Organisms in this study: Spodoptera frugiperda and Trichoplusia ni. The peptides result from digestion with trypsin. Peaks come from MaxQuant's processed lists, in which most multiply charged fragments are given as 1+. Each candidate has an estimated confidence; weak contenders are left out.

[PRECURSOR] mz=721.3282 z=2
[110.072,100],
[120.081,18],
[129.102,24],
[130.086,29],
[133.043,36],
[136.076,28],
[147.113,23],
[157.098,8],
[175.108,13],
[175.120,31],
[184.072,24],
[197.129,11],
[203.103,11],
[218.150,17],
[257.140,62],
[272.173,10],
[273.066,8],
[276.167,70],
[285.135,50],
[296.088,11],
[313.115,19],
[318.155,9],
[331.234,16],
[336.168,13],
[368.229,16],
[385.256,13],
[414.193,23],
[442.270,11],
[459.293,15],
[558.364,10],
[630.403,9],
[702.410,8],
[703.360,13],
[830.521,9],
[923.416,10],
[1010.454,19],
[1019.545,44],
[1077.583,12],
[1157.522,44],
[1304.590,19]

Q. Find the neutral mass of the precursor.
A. The expression (m/z − 1.00728) × 2 evaluates to 1440.642 Da.

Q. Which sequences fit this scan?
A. HFFSGAEQFDTR
Probability: 0.99
Could also be: none in contention

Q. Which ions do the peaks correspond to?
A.
110.072 imm H
120.081 imm F
175.120 y1
257.140 a2
276.167 y2
285.135 b2
414.193 b3-H2O
923.416 y8
1010.454 y9
1157.522 y10
1304.590 y11

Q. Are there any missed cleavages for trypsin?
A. No, none.

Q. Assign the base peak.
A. That's imm H at m/z 110.072, in other words the immonium ion of histidine.